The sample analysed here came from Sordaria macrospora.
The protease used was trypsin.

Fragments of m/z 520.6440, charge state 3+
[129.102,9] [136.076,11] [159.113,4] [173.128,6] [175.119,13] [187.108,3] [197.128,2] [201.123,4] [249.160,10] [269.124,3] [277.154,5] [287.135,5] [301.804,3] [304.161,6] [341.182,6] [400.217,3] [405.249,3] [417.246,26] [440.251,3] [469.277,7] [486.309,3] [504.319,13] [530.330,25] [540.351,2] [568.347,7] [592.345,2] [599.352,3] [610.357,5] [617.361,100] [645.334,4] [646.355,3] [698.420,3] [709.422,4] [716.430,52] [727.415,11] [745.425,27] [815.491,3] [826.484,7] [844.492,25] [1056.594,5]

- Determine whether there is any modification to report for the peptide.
  The answer is no.

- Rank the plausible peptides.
  1. YLKVPGSVVSLIER | near certain, 99%

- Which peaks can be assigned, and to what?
  Y immonium (136.076) | internal-SV-CO (159.113) | internal-SL-CO (173.128) | y1 (175.119) | internal-SV (187.108) | internal-VP (197.128) | internal-SL (201.123) | a2 (249.160) | b2 (277.154) | y2-NH3 (287.135) | y2 (304.161) | internal-VPGS (341.182) | y3-NH3 (400.217) | b3 (405.249) | y3 (417.246) | internal-PGSVV (440.251) | b4-H2O (486.309) | b4 (504.319) | y4 (530.330) | y5-H2O (599.352) | y5 (617.361) | y6-H2O (698.420) | y6 (716.430) | b7-H2O (727.415) | b7 (745.425) | y7 (815.491) | b8-H2O (826.484) | b8 (844.492)

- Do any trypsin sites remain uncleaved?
  It contains 1, located after K3.

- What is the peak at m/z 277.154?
  m/z 277.154 is assigned as b2, that is, the first 2 residues (YL), charge 1+.

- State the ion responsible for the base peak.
  The peak at m/z 617.361 belongs to y5, i.e. the last 5 residues (SLIER), charge 1+.